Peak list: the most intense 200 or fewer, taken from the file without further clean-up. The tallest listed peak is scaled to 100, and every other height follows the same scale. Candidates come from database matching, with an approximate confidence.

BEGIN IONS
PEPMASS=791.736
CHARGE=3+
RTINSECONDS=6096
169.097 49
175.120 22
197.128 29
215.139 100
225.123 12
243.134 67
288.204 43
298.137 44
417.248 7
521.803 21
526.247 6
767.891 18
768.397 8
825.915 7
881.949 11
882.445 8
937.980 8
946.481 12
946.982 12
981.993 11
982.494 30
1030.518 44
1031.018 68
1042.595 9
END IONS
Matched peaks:
y1: 175.120
y2: 288.204
y3: 417.248
y8: 1042.595
y8^2: 521.803
y12^2: 767.891
y14^2: 881.949
y15^2: 946.481
y16^2: 981.993
y17^2: 1030.518
b2: 243.134
b2-H2O: 225.123
a2: 215.139
AP internal: 169.097
PAE internal: 298.137
y12^2 13C: 768.397
y14^2 13C: 882.445
y15^2 13C: 946.982
y17^2 13C: 1031.018
Proposed peptide: ELAPAELDTFEDQRLVEELR
Assignment confidence: secure
PTMs: none; Calculated monoisotopic mass: 2372.1860 Da; Backbone bonds with an ion: 10 of 19; Observed mass: 2372.186 Da

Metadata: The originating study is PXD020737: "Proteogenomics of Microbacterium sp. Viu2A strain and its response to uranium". Material from Microbacterium sp. was analysed. Experimental condition: strain: Viu2A. Proteolytic enzyme: trypsin. Instrument for these spectra: Q Exactive HF.